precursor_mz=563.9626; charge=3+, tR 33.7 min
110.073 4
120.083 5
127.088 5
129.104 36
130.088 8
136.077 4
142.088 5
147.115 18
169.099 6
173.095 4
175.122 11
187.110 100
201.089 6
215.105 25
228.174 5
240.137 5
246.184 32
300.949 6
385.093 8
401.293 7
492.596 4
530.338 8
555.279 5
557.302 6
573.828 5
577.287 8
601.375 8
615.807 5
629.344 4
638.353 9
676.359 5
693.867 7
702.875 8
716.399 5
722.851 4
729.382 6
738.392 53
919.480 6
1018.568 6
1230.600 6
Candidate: DVAEEKVDKVTDDVK (prob. 0.99)
Monoisotopic mass: 1688.8469 Da
Mass error: +11.3 ppm
Matched intensity: 77%
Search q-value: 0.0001
Source protein: YtxH domain-containing protein (C122C_1006, A0A9Q3XVQ0)
Location: 172-186
Neutral mass: 1688.866 Da
Order taken from the database: D1-V2, K6-V7, D8-K9, T11-D13
Assignments: 187.11 a2, 738.39 y13²⁺, 129.10 y1-H2O, 246.18 y2, 215.11 b2, 147.12 y1, 638.35 y11²⁺, 577.29 y5, 130.09 y1-NH3, 702.88 y12²⁺, 693.87 y12-H2O²⁺, 557.30 b10²⁺, 201.09 internal-AE, 729.38 y13-H2O²⁺, 919.48 y8, 676.36 y6, 573.83 y10²⁺, 228.17 y2-H2O, 173.10 internal-AE-CO, 492.60 y13³⁺, 629.34 y11-H2O²⁺, 722.85 b13²⁺

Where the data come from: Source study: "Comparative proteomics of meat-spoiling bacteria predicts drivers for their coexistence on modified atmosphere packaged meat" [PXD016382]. Sample details: material: bacterial cells; medium: meat simulation medium; time: exponential growth phase. The digestion used trypsin. Spectra were acquired by HCD fragmentation; the instrument was Q Exactive HF-X.